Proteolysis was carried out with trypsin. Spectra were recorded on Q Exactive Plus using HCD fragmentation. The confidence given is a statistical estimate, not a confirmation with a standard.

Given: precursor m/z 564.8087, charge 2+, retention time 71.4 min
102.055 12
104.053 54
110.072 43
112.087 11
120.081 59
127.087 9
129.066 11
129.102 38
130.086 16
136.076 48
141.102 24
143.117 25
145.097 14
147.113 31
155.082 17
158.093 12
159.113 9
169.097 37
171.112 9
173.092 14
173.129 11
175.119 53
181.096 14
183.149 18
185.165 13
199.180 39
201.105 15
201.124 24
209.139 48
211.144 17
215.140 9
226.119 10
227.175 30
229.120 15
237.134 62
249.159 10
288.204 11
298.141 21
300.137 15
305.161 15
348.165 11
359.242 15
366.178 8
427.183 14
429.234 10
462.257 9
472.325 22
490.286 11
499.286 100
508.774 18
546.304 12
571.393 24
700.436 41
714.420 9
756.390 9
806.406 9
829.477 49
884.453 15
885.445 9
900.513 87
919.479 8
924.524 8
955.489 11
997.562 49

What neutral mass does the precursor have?
A neutral mass of 1127.603 Da follows from (m/z − 1.00728) × 2.

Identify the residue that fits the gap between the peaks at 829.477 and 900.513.
A difference of 71.036 is observed; it matches alanine (A), residue mass 71.037.

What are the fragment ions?
102.055 Imm-E; 104.053 Imm-M; 112.087 Imm-R-NH3; 158.093 y1-NH3; 175.119 y1; 201.105 a2; 288.204 y2; 298.141 internal-PAE; 300.137 b3; 359.242 y3; 427.183 internal-PAEE; 472.325 y4; 490.286 y9-H2O 2+; 499.286 y9 2+; 571.393 y5; 700.436 y6; 829.477 y7; 900.513 y8; 997.562 y9

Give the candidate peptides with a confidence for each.
MPAEEVIALR
Match confidence: 99%

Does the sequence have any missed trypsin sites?
The peptide contains none.

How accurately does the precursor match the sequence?
m/z calculated: 564.8077. Resulting error: +1.7 ppm.

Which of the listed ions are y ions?
y1, y2, y3, y4, y5, y6, y7, y8 and y9.